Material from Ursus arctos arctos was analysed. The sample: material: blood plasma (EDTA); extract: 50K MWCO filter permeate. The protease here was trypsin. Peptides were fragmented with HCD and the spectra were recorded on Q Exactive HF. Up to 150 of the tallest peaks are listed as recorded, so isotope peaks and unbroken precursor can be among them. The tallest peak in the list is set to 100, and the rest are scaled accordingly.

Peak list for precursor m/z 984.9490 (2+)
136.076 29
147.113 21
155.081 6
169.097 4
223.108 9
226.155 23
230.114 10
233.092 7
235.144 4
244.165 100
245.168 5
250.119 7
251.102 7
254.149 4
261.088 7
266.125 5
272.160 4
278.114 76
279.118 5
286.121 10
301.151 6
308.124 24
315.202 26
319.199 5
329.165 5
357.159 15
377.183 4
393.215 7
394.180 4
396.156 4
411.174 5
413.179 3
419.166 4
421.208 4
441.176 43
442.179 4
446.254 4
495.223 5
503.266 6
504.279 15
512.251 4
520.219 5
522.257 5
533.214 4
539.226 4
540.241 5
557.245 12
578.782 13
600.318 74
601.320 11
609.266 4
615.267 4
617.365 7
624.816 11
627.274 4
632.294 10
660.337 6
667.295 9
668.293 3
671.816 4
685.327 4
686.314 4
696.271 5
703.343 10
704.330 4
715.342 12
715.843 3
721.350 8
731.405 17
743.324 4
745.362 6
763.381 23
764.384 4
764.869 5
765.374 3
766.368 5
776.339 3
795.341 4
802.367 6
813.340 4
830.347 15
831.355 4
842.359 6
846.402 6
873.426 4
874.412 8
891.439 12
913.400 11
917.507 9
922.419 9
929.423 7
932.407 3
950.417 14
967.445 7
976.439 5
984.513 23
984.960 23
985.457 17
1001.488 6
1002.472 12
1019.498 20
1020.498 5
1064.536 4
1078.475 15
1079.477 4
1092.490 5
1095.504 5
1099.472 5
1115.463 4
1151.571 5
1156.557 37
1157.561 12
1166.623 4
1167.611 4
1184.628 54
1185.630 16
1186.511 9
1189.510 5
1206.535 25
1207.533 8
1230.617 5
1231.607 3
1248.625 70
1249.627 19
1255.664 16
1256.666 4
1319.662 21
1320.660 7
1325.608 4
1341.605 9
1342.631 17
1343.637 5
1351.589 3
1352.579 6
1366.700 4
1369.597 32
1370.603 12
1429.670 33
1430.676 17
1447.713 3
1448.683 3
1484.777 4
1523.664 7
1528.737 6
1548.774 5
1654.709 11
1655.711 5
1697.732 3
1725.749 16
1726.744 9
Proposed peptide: YNYVSWHQQYPGMAPK - 90%
Modified residues: none
Elemental formula: C92H125N23O24S
Monoisotopic mass: 1967.8989 Da
Backbone bonds with an ion: 14 of 15
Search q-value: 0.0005
Peak identities: 136.08 (immonium Y), 147.11 (y1), 155.08 (internal PG), 169.10 (internal AP), 226.16 (y2-18), 244.17 (y2), 245.17 (y2 13C), 250.12 (a2), 261.09 (b2-17), 266.13 (internal HQ), 278.11 (b2), 279.12 (b2 13C), 286.12 (internal PGM), 315.20 (y3), 357.16 (internal PGMA), 377.18 (internal NYV), 411.17 (internal SWH), 413.18 (a3), 441.18 (b3), 442.18 (b3 13C), 503.27 (y5), 512.25 (a4), 540.24 (b4), 557.25 (internal HQQY), 578.78 (y10^2), 600.32 (y6), 601.32 (y6 13C), 609.27 (b5-18), 627.27 (b5), 671.82 (y11^2), 715.34 (y12^2), 715.84 (y12^2 13C), 763.38 (y7), 764.38 (y7 13C), 764.87 (y13^2), 765.37 (y13^2 13C), 795.34 (b6-18), 846.40 (y14^2), 874.41 (y8-17), 891.44 (y8), 922.42 (a7), 932.41 (b7-18), 950.42 (b7), 976.44 (precursor-17^2), 984.96 (precursor^2), 985.46 (precursor^2 13C), 1002.47 (y9-17), 1019.50 (y9), 1020.50 (y9 13C), 1078.48 (b8), 1079.48 (b8 13C), 1156.56 (y10), 1157.56 (y10 13C), 1189.51 (b9-17), 1206.54 (b9), 1207.53 (b9 13C), 1325.61 (y11-17), 1341.61 (a10), 1342.63 (y11), 1343.64 (y11 13C), 1351.59 (b10-18), 1352.58 (b10-17), 1369.60 (b10), 1370.60 (b10 13C), 1429.67 (y12), 1430.68 (y12 13C), 1523.66 (b12), 1528.74 (y13), 1654.71 (b13), 1655.71 (b13 13C), 1725.75 (b14), 1726.74 (b14 13C)